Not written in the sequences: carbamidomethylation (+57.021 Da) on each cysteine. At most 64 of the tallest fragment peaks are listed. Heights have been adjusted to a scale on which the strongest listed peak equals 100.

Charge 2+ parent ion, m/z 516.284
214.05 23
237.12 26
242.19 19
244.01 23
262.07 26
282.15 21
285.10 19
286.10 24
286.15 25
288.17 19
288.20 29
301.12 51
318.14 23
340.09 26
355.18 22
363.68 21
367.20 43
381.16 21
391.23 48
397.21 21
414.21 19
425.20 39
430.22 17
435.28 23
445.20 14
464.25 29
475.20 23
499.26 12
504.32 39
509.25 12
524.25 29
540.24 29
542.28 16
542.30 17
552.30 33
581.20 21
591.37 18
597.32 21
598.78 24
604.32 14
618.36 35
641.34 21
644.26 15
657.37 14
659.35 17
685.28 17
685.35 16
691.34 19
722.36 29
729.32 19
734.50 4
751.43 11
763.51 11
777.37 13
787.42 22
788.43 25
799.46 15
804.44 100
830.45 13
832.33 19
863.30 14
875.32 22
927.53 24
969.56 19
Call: NLWNLKPF
Estimated probability: 0.95
Could also be: none
Molecular formula: C51H74N12O11
Monoisotopic mass: 1030.5600 Da
Share of listed intensity explained: 20%
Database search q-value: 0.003
Protein match: Signal transducer and activator of transcription 5A (Stat5a, P42230)
Measured neutral mass: 1030.553 Da
Matched peaks:
| m/z | ion |
|---|---|
| 804.44 | y(6) |
| 391.23 | y(3) |
| 504.32 | y(4) |
| 618.36 | y(5) |
| 787.42 | y(6)-NH3 |
| 641.34 | b(5) |
| 414.21 | b(3) |
| 751.43 | b(6)-H2O |

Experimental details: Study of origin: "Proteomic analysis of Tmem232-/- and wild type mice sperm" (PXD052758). The sample comes from Mus musculus. Sample details: material: sperm from caudal epididymis; time: 8 weeks old; multiplexed genotypes: Tmem232 knockout and wild type. Proteins were proteolysed with trypsin. Instrument: timsTOF Pro. Multiply charged fragments may be listed at their singly charged m/z, since the data were charge-deconvoluted.